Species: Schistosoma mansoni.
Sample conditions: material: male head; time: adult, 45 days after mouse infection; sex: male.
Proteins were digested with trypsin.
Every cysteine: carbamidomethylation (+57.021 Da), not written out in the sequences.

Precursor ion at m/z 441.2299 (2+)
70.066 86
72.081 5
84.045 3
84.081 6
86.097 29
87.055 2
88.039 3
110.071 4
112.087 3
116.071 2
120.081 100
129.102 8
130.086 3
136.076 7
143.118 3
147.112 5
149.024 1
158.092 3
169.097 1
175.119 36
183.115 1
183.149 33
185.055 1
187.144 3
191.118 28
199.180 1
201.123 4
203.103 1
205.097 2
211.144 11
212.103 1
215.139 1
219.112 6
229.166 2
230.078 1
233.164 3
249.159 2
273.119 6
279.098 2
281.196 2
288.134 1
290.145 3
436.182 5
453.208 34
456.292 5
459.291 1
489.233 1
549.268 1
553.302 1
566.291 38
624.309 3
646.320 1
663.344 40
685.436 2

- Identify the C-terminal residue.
  The residue is arginine (R).

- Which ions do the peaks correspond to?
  [(175.119, "y1 +R"), (290.145, "y2 +D"), (453.208, "y3 +Y"), (566.291, "y4 +L"), (663.344, "y5 +P"), (219.112, "b2 +FA"), (158.092, "y1-17"), (273.119, "y2-17"), (436.182, "y3-17"), (549.268, "y4-17"), (646.320, "y5-17"), (191.118, "a2"), (169.097, "internal AP"), (183.149, "internal PL-28"), (211.144, "internal PL"), (279.098, "internal YD"), (489.233, "internal PLYD"), (70.066, "imm(P)"), (86.097, "imm(L/I)"), (88.039, "imm(D)"), (112.087, "imm(R-17)"), (120.081, "imm(F)"), (136.076, "imm(Y)")]

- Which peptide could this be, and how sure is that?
  1) FAPLYDR	99%

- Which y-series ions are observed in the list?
  y1, y2, y3, y4 and y5.

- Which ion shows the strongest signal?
  The ion imm(F) accounts for m/z 120.081: the immonium ion of phenylalanine.